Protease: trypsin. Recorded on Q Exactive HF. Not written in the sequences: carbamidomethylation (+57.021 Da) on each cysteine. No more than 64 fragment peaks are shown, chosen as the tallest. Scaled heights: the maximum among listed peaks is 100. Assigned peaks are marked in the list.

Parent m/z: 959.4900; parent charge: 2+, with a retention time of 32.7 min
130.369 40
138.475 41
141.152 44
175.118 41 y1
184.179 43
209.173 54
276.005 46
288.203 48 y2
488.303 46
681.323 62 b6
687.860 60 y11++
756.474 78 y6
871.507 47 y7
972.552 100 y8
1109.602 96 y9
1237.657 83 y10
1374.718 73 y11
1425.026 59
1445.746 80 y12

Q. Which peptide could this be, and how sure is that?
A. ACQLAHQHTDQVIQLR (almost certain)

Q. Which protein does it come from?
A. Cytochrome P450 4A11 (CYP4A11, Q02928), residues 255 to 270 (not unique: other genes encoding it, 1).

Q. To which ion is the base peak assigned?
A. The ion y8 gives the peak at m/z 972.552; it corresponds to the last 8 residues (TDQVIQLR), charge 1+.

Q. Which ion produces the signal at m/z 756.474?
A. The signal at m/z 756.474 is annotated y6: the last 6 residues (QVIQLR), charge 1+.

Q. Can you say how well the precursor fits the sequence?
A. The calculated m/z is 959.4892, so the error is +0.8 ppm.